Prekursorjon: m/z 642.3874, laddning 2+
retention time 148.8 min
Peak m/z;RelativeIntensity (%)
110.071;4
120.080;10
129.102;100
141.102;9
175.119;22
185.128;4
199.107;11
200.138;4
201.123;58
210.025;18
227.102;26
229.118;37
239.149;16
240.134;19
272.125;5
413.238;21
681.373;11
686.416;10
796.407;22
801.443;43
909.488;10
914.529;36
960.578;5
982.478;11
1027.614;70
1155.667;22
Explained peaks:
ion	m/z
y1	175.119
b2-H2O	239.149
b2-NH3	240.134
internal ELVA	413.238
y6	686.416
y7	801.443
y8	914.529
y9	1027.614
y10	1155.667
Interpretation: KQLIDELVAVR - almost certain
Mods: none; Calculated mass: 1282.7609 Da; Backbone bonds with an ion: 6 of 10; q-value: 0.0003; From protein: DNA-directed RNA polymerase subunit beta (rpoB, Q88QP2); Protein positions: 632-642; Organism: Pseudomonas putida

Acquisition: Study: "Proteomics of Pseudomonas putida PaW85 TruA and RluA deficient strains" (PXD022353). Material from Pseudomonas putida KT2440 was analysed. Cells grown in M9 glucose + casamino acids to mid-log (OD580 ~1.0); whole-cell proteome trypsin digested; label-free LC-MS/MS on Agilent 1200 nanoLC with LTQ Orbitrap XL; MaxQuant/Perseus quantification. Sample details: strain: PaW85 (KT2440 isogenic); material: whole cells; genotype: truA deletion; medium: M9 glucose + casamino acids; time: mid-log phase. Digestion: trypsin. Instrument used: LTQ Orbitrap XL.